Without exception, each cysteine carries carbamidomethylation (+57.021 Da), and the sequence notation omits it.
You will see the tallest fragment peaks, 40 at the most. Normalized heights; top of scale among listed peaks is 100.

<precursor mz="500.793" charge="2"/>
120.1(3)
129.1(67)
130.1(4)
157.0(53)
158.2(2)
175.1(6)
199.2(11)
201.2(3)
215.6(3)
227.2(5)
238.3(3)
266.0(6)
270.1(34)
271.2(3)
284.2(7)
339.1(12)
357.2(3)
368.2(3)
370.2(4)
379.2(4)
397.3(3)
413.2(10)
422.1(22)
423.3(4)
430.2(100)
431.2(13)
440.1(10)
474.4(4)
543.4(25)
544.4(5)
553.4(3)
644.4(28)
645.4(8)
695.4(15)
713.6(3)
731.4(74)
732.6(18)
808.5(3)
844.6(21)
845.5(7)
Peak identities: 129.1 [a1]; 157.0 [b1]; 175.1 [y1]; 215.6 [y4++]; 270.1 [b2]; 339.1 [b3-H2O]; 357.2 [b3]; 413.2 [y4-NH3]; 430.2 [y4]; 431.2 [y4 M+1]; 440.1 [b4-H2O]; 543.4 [y5]; 544.4 [y5 M+1]; 553.4 [b5-H2O]; 644.4 [y6]; 645.4 [y6 M+1]; 731.4 [y7]; 732.6 [y7 M+1]; 808.5 [b8-H2O]; 844.6 [y8]; 845.5 [y8 M+1]
Suggested sequence: (carb)-IISTIPTGR 0.85
Modified residues: carbamylation on the N-terminus | Elemental formula: C43H77N13O14 | Monoisotopic mass: 999.5713 Da | Intensity explained: 82% | Backbone bonds with an ion: 6 of 8 | Measured neutral mass: 999.571 Da | Residues whose order the peaks leave open: P6-G8

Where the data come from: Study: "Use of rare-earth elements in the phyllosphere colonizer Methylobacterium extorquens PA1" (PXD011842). The sample material stems from Methylorubrum extorquens PA1. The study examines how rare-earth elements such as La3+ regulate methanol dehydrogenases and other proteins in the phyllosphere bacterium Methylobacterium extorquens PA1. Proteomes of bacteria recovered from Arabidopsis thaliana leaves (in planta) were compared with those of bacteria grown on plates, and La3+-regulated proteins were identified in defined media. Conditions of this sample: strain: PA1; material: bacterial cells; setting: in planta (Arabidopsis thaliana phyllosphere). Proteins were cut into peptides with trypsin. The spectra come from Orbitrap Fusion, and fragmentation was by HCD. MS2 resolution: low (0.5 m/z tolerance).